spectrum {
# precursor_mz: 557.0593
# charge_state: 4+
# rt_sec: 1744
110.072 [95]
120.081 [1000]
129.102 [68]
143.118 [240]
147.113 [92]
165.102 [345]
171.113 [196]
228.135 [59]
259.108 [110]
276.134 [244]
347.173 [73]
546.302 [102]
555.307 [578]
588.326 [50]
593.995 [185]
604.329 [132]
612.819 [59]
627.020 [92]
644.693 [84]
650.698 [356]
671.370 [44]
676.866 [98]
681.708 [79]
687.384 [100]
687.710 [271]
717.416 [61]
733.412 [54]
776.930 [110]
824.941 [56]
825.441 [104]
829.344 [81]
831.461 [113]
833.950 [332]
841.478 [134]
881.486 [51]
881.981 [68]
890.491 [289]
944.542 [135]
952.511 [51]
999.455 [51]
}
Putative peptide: FQAVINSLKDIRDIQEAHK (confidence 99%)
Chemical formula: C98H161N29O30
Precursor mass error: +5.2 ppm
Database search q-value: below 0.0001
Source protein: Uncharacterized protein (Celly_2575, F0RIP8)
Assignments: 120.08 (immonium F) | 555.31 (y_9^2) | 650.70 (y_17^3) | 833.95 (y_14^2) | 890.49 (y_15^2) | 276.13 (b_2) | 143.12 (internal-AV-CO) | 171.11 (internal-AV) | 594.00 (y_15^3) | 776.93 (y_13^2) | 259.11 (b_2-NH3) | 825.44 (y_14-NH3^2) | 546.30 (y_9-H2O^2) | 676.87 (y_11^2) | 110.07 (immonium H) | 627.02 (y_16^3) | 147.11 (y_1) | 347.17 (b_3) | 881.98 (y_15-NH3^2) | 129.10 (y_1-H2O) | 228.14 (internal-IN) | 612.82 (y_10^2) | 824.94 (y_14-H2O^2) | 733.41 (y_12^2) | 881.49 (y_15-H2O^2)

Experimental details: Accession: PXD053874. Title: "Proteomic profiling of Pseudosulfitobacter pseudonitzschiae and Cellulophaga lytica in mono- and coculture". Organisms in this study: Cellulophaga lytica and Pseudosulfitobacter pseudonitzschiae. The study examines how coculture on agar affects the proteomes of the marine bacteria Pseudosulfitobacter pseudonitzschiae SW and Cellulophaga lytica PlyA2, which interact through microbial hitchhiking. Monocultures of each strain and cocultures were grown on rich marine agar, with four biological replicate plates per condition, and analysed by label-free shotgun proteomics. Sample details: material: cells from agar colonies; medium: RMAR agar (1.2% agar). Peptides were generated by digestion with trypsin. Mass spectrometer Orbitrap Exploris 480, fragmentation HCD.